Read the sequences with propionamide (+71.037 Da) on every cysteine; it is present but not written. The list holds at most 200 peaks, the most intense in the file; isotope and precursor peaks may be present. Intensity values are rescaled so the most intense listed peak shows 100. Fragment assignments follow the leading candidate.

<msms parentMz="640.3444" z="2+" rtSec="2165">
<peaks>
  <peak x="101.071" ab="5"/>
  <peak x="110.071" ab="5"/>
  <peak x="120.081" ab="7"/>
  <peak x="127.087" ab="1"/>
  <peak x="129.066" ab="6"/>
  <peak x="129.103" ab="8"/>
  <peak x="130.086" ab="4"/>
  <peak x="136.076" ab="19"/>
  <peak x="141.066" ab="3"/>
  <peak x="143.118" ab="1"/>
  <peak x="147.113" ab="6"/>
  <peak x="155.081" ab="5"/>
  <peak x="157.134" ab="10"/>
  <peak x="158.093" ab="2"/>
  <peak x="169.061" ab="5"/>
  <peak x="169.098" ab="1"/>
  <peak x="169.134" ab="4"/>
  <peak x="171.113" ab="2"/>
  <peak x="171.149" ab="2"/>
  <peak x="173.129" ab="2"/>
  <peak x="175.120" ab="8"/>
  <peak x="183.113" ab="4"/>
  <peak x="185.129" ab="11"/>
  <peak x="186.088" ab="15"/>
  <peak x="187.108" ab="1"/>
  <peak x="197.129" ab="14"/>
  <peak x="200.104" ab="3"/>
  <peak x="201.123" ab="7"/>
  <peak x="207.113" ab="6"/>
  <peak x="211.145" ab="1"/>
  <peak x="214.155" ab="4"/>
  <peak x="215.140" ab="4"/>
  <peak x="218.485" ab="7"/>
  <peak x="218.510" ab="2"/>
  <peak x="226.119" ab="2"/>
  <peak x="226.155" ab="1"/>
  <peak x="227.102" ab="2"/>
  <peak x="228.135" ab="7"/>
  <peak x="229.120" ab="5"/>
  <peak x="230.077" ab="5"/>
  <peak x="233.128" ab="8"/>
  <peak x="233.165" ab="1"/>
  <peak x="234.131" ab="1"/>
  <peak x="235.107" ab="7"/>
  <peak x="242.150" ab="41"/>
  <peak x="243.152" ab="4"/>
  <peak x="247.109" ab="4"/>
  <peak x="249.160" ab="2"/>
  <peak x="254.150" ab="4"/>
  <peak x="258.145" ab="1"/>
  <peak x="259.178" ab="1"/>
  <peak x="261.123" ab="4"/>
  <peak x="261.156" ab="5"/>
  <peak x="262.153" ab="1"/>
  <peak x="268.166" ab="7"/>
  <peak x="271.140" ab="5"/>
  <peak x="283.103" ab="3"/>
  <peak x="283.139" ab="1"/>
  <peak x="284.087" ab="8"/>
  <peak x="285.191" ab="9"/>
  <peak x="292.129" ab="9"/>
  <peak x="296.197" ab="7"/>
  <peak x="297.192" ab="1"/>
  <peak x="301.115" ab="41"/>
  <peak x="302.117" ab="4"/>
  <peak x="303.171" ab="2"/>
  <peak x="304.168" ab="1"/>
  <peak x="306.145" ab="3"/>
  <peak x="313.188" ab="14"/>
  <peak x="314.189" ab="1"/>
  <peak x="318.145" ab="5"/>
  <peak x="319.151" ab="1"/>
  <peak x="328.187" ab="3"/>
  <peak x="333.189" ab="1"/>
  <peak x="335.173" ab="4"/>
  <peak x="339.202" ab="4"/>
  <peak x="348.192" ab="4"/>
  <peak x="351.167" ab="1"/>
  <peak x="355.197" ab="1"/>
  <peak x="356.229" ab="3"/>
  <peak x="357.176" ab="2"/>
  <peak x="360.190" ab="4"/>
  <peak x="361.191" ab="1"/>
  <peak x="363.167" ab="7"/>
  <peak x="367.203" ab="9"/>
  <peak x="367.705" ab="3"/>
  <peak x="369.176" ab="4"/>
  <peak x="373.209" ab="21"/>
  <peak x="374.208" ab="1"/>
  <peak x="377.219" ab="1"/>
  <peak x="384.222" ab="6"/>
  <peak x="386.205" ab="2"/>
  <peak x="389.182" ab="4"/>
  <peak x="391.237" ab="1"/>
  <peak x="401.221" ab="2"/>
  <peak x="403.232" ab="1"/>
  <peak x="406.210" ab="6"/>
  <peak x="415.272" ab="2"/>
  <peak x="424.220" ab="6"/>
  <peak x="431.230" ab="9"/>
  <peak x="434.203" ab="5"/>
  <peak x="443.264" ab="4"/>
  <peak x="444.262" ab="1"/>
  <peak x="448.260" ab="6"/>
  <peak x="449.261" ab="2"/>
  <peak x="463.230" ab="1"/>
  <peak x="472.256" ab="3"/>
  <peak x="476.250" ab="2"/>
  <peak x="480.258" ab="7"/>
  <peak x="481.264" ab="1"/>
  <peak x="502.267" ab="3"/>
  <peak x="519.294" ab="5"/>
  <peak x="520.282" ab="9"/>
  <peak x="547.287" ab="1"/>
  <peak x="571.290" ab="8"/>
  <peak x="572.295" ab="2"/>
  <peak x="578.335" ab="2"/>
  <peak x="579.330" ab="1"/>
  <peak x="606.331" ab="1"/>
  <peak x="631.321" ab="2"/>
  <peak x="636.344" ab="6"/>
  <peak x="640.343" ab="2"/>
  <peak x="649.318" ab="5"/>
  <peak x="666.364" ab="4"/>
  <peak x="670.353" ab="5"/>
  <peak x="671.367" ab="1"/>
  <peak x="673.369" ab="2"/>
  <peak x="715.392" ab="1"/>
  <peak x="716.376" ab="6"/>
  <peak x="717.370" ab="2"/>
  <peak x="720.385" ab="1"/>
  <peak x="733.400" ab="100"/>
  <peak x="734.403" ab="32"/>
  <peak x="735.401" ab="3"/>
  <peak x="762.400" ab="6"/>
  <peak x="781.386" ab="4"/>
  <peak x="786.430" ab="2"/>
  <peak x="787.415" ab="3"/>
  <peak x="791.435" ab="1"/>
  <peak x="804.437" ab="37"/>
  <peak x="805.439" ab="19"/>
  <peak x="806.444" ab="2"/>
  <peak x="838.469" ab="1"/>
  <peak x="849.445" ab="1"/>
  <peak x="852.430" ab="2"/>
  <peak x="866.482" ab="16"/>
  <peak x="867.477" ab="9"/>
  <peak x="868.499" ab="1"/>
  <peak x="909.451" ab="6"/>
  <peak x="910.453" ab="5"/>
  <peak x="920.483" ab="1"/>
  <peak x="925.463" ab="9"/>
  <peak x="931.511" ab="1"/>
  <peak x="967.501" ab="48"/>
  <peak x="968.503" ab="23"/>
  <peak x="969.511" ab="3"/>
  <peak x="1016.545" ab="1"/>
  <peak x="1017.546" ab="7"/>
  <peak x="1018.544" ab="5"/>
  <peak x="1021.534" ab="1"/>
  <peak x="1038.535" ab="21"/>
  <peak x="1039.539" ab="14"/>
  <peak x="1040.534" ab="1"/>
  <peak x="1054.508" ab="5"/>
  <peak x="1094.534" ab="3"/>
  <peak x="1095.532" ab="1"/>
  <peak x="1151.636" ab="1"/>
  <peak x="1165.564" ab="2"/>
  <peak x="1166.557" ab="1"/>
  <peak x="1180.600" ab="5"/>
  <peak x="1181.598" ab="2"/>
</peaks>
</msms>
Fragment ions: 175.120 (y1); 262.153 (y2); 333.189 (y3); 480.258 (y4); 579.330 (y5); 636.344 (y6); 733.400 (y7); 367.203 (y7(2+)); 804.437 (y8); 967.501 (y9); 1038.535 (y10); 129.066 (b2); 242.150 (b3); 313.188 (b4); 476.250 (b5); 547.287 (b6); 158.093 (y1-NH3); 463.230 (y4-NH3); 715.392 (y7-H2O); 716.376 (y7-NH3); 786.430 (y8-H2O); 787.415 (y8-NH3); 101.071 (a2); 214.155 (a3); 285.191 (a4); 519.294 (a6); 640.343 (p(2+)); 127.087 (int. PG-CO); 155.081 (int. PG); 157.134 (int. AL-CO); 169.098 (int. AP); 185.129 (int. AL); 207.113 (int. AY-CO); 226.119 (int. APG); 235.107 (int. AY); 254.150 (int. PGV); 304.168 (int. GVF); 306.145 (int. AYA); 348.192 (int. LAY); 389.182 (int. YAPG); 401.221 (int. PGVF); 472.256 (int. PGVFA); 120.081 (immonium F); 136.076 (immonium Y); 243.152 (b3 iso1); 314.189 (b4 iso1); 367.705 (y7(2+) iso1); 481.264 (y4 iso1); 734.403 (y7 iso1); 735.401 (y7 iso2); 805.439 (y8 iso1); 806.444 (y8 iso2); 968.503 (y9 iso1); 969.511 (y9 iso2); 1039.539 (y10 iso1); 1040.534 (y10 iso2)
Suggested sequence: GALAYAPGVFASR - near certain
PTMs: none | Elemental formula: C59H90N16O16
Another precursor seems to contribute: GAVEYIEFPEK [z=2] - 147.113 (y1); 228.135 (b3); 357.176 (b4); 373.209 (y3); 649.318 (y5); 762.400 (y6); 925.463 (y7); 1054.508 (y8)

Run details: The proteins were cleaved with trypsin. Acquired on Q Exactive.